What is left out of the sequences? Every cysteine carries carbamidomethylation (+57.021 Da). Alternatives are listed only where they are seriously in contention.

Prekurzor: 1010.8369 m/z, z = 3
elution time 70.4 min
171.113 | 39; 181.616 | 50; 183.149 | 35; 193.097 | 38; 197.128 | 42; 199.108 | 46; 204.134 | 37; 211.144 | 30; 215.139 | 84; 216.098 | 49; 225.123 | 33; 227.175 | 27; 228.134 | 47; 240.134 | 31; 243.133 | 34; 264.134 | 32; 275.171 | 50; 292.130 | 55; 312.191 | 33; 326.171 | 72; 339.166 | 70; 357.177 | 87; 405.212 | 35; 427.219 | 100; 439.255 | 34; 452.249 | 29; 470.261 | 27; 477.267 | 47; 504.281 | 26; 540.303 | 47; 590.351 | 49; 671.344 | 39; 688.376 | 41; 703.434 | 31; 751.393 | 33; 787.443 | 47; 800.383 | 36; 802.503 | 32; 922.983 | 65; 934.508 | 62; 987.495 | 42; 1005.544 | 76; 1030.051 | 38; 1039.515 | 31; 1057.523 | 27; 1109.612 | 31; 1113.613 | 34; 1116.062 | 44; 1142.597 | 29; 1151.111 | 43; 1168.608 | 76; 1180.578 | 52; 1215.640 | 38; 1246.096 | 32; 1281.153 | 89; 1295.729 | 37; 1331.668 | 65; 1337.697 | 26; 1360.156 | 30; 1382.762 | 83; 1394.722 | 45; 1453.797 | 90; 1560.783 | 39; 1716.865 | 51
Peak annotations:
y2 +GK	204.134
y3 +A	275.171
y5 +TT	477.267
y6 +L	590.351
y7 +I	703.434
y8 +V	802.503
y13	1295.729
y14 +S	1382.762
y15 +A	1453.797
y19^2+	987.495
y22^2+ +GTV	1116.062
y23^2+ +E	1180.578
y24^2+ +M	1246.096
y26^2+ +DL	1360.156
b2 +TP	199.108
b3 +I	312.191
b4 +D	427.219
b5 +L	540.303
b6 +M	671.344
b7 +E	800.383
b10 +GTV	1057.523
b10-H2O	1039.515
a2	171.113
int. ASG	216.098
int. PID	326.171
int. PIDL	439.255
Hits: {"TPIDLMEGTVCCSIASGADHLVILTTAGK": "99%"}
Modified residues: only the fixed ones | Molecular formula: C128H216N34O44S3 | Monoisotopic mass: 3029.4872 Da | Precursor mass error: +0.6 ppm | Share of listed intensity explained: 41% | Protein: Regulator of chromosome condensation (Rcc1, P25171) | Location: 170-198 | Species: Drosophila melanogaster

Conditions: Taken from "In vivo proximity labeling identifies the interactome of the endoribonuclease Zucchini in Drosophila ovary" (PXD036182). The sample was prepared from Drosophila melanogaster. The sample: material: ovary; genotype: transgenic Zucchini-TurboID; treatment: bait: Zucchini-TurboID; extract: streptavidin-enriched biotinylated peptides. Digestion protease: trypsin. For these measurements the instrument was Orbitrap Eclipse and fragmentation was done by HCD.